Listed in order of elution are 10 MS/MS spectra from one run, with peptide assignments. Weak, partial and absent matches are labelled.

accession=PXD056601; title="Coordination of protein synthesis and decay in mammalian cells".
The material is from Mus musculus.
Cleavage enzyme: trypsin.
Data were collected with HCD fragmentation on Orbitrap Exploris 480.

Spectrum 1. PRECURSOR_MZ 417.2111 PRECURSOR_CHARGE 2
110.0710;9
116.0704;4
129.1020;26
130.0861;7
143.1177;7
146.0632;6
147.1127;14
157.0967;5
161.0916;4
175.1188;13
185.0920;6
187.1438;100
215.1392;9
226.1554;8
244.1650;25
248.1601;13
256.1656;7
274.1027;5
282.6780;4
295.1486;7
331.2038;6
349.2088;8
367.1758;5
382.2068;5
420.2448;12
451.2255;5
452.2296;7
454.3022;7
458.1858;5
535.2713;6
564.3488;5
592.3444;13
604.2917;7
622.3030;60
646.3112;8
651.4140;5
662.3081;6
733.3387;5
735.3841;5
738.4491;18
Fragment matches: none made
Candidates: unidentified
Neutral mass: 832.408 Da

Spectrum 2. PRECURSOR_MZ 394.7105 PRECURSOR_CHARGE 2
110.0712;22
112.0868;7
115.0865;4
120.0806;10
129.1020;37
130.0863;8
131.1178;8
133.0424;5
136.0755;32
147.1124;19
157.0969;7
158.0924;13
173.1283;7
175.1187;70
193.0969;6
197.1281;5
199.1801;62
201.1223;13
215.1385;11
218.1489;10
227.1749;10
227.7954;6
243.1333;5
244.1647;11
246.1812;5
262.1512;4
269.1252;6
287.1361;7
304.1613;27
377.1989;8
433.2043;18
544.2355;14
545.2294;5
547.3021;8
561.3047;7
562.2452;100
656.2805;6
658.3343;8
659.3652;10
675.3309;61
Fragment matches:
m/z 147.1124: y1
m/z 218.1489: y2
m/z 675.3309: y6
m/z 243.1333: b2
m/z 129.1020: y1-H2O
m/z 130.0863: y1-NH3
m/z 201.1223: y2-NH3
m/z 215.1385: a2
Candidates:
1) IEEQAAK, very low, 30%
2) IEQDGVK, very low, 25%
3) none of these, low, 45%
Neutral mass: 787.406 Da

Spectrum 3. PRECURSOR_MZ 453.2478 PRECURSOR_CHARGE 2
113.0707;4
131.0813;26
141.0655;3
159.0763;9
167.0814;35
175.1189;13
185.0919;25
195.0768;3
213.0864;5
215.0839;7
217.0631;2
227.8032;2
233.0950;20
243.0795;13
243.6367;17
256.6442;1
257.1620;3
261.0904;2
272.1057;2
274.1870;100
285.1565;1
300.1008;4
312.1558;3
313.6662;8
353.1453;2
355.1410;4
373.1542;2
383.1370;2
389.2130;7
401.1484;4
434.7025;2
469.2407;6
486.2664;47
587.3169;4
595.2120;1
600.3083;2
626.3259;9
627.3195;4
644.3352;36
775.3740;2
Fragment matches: none made
Candidates: unidentified
Neutral mass: 904.481 Da
Seems to contain ions of: EMGTPDVR, 2+, precursor 452.71. Ions: y1 175.1189, b2 261.0904, y2 274.1870, y3 389.2130, y4 486.2664, y5 587.3169, y6 644.3352, y7 775.3740

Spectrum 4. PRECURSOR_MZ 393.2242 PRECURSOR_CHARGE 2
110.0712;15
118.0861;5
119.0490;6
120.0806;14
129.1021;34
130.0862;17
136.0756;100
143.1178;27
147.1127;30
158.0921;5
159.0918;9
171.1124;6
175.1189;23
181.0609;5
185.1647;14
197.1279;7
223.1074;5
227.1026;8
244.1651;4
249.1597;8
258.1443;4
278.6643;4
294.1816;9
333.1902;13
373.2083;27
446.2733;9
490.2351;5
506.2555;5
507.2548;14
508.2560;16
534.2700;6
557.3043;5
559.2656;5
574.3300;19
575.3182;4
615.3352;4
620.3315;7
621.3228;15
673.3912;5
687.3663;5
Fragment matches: none made
Candidates: none found
Neutral mass: 784.434 Da

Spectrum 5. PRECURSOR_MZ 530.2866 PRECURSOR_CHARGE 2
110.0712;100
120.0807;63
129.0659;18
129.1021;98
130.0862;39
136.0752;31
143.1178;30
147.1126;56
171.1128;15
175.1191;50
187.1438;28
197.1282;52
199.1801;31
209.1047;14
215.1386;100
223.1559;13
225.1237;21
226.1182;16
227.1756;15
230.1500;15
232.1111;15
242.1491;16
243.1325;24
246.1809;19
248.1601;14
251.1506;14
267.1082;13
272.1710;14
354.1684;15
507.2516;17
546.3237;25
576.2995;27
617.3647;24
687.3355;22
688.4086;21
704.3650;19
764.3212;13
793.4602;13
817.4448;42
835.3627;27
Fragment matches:
m/z 147.1126: y1
m/z 246.1809: y2
m/z 576.2995: y5
m/z 704.3650: y6
m/z 817.4448: y7
m/z 243.1325: b2
m/z 129.1021: y1-H2O
m/z 130.0862: y1-NH3
m/z 687.3355: y6-NH3
m/z 225.1237: b2-H2O
m/z 215.1386: a2
Candidates:
1) ELLQSQDVK, moderate, 70%
2) EIEAAGLQTK, very low, 20%
Neutral mass: 1058.559 Da

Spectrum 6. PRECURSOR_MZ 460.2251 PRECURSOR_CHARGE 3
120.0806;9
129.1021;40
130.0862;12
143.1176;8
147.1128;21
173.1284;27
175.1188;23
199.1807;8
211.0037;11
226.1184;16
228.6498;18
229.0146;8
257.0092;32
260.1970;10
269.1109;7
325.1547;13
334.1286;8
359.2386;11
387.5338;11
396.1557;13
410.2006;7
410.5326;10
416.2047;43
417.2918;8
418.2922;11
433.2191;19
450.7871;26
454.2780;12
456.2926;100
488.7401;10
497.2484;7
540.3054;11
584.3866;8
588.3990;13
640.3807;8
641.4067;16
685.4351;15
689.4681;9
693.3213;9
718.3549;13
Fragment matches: none made
Candidates: none found
Neutral mass: 1377.653 Da

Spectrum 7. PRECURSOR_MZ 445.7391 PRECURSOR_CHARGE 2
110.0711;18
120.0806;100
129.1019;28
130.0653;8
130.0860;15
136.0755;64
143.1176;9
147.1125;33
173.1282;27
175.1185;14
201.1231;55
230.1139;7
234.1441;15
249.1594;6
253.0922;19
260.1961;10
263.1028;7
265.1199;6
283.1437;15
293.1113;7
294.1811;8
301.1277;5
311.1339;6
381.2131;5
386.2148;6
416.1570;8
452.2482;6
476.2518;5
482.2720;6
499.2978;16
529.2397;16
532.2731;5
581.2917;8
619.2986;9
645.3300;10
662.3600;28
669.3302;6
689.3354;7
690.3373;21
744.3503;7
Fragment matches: none made
Candidates: not identified
Neutral mass: 889.464 Da

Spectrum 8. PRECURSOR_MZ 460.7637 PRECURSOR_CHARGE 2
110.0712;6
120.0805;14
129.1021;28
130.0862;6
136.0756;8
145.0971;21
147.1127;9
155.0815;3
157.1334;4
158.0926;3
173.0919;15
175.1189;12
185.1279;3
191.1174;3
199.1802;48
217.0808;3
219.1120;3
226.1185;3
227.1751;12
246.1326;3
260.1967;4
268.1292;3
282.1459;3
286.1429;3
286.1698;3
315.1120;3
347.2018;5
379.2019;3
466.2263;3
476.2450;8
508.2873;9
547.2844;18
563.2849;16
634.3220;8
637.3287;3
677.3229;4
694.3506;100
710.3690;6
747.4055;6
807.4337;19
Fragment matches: none made
Candidates: none found
Neutral mass: 919.513 Da

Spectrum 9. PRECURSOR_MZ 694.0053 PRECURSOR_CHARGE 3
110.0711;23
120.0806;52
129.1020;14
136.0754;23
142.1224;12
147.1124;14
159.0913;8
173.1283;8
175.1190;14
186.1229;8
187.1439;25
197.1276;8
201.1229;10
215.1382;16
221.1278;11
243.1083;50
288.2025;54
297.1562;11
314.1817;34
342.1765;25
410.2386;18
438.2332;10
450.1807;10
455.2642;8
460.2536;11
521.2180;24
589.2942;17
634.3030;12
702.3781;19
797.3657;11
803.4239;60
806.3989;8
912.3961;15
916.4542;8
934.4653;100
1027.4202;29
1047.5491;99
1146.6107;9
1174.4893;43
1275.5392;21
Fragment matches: none made
Candidates: no peptide assigned
Neutral mass: 2078.994 Da
Seems to contain ions of: AGNVLMTLEGDIR, 2+, precursor 694.87. Ions: y1 175.1190, b3 243.1083, y2 288.2025, b4 342.1765, b5 455.2642, y4 460.2536, y5 589.2942, y6 702.3781, y7 803.4239, y8 934.4653, y9 1047.5491

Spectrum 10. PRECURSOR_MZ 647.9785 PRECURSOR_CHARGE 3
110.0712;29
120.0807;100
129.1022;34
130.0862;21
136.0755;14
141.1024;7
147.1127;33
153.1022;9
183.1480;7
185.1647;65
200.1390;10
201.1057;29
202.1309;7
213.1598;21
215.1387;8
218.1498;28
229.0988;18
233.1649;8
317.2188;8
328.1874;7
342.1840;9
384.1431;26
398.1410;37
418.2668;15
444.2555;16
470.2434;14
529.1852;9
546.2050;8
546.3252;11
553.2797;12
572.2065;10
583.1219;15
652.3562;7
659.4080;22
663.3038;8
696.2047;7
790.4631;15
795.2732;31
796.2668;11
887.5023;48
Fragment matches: none made
Candidates: unassigned
Neutral mass: 1940.914 Da